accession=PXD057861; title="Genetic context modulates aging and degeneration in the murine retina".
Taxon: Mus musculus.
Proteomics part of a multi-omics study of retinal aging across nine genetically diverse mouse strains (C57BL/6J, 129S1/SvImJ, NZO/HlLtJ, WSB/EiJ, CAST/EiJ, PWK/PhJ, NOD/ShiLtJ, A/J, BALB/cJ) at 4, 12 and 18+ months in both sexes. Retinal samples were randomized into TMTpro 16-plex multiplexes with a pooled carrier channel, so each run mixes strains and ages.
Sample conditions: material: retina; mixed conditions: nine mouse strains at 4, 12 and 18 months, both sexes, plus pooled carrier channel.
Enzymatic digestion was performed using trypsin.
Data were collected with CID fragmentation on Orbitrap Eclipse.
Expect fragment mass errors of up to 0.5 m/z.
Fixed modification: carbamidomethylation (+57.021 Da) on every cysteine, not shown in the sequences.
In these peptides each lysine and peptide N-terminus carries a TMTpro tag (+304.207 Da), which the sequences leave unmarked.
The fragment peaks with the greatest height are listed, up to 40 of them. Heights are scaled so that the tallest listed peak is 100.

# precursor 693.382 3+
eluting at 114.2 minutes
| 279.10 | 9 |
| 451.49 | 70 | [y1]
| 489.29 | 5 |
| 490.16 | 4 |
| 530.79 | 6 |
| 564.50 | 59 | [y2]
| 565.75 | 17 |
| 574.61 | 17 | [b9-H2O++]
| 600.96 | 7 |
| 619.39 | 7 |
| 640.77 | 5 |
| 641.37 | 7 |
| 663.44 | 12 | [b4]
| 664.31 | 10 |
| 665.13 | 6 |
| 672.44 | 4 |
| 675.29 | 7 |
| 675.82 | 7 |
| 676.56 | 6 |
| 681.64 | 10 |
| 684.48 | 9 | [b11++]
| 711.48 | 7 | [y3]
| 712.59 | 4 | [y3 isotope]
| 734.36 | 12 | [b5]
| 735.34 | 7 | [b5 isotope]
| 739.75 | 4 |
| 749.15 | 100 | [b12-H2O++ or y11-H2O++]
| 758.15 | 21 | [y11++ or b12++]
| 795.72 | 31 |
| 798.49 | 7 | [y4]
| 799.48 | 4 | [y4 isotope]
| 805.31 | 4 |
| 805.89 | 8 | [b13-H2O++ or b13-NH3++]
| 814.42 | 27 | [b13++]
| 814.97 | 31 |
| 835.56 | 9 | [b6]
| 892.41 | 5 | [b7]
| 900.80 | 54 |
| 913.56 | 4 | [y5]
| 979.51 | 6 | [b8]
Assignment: GMAVATGSWDSFLK
How sure: almost certain
Calculated mass: 2077.1163 Da
Explained intensity: 62%
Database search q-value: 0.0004
Order not fixed by the main ion series: G1-V4